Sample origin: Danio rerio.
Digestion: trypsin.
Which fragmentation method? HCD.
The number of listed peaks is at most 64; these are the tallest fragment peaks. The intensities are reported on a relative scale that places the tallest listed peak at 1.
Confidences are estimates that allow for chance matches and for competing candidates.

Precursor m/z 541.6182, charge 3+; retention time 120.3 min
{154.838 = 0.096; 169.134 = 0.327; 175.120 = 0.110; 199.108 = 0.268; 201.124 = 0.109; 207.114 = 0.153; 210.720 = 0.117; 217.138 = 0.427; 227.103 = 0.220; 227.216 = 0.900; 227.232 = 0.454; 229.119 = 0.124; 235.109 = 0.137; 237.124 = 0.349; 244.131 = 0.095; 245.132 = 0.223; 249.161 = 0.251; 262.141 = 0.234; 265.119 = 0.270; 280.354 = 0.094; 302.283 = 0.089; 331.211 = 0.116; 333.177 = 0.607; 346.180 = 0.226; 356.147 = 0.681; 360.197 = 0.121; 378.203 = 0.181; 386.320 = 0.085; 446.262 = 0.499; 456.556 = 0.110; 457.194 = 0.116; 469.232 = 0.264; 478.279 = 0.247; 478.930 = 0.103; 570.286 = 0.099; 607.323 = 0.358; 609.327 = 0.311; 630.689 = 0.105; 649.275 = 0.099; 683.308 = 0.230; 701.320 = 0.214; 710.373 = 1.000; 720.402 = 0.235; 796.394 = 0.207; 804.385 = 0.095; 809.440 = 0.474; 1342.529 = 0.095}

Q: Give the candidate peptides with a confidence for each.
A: LMTPEEIVTYIADK - 0.99

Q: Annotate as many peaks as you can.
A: 217.138 a2 | 244.131 y2-H2O | 245.132 b2 | 262.141 y2 | 333.177 y3 | 346.180 b3 | 356.147 internal PEE | 378.203 internal TYI | 446.262 y4 | 457.194 internal TPEE | 469.232 internal PEEI | 609.327 y5 | 683.308 b6-H2O | 701.320 b6 | 710.373 y6 | 796.394 b7-H2O | 809.440 y7

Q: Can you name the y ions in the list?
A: y2, y3, y4, y5, y6 and y7.

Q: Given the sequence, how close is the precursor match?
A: The error is +3.4 ppm relative to the theoretical m/z of 541.6164.

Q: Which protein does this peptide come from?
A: Acyl carrier protein (ndufab1b, F1QCE9), residues 135 to 148.

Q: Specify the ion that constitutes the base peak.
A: m/z 710.373 is y6: the last 6 residues (TYIADK), charge 1+.